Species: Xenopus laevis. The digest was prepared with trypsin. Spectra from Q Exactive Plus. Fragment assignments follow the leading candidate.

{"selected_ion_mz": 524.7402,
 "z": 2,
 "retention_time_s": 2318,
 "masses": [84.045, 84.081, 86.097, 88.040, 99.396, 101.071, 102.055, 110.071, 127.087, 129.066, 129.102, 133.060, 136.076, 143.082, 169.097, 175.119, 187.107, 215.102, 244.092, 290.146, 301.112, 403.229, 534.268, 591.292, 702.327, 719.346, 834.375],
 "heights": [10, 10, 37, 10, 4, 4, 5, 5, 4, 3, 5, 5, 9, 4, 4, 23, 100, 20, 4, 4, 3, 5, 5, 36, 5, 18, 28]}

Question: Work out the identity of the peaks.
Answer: 175.119 (y1 +R), 290.146 (y2 +D), 403.229 (y3 +L), 534.268 (y4 +M), 591.292 (y5 +G), 719.346 (y6 +Q), 834.375 (y7 +D), 215.102 (b2 +DV), 702.327 (y6-NH3), 88.040 (a1), 187.107 (a2), 244.092 (DQ internal), 301.112 (DQG internal), 84.045 (immonium Q-NH3), 86.097 (immonium L/I), 101.071 (immonium Q)

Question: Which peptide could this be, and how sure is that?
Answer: DVDQGMLDR 99%

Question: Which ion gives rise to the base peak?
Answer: The peak at m/z 187.107 comes from a2, that is, the first 2 residues (DV), charge 1+, minus CO.

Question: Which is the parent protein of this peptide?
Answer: Laminin subunit gamma-1 (lamc1.L, A0A974HNY1), residues 1080 to 1088; the same sequence is also encoded elsewhere (other genes: 1).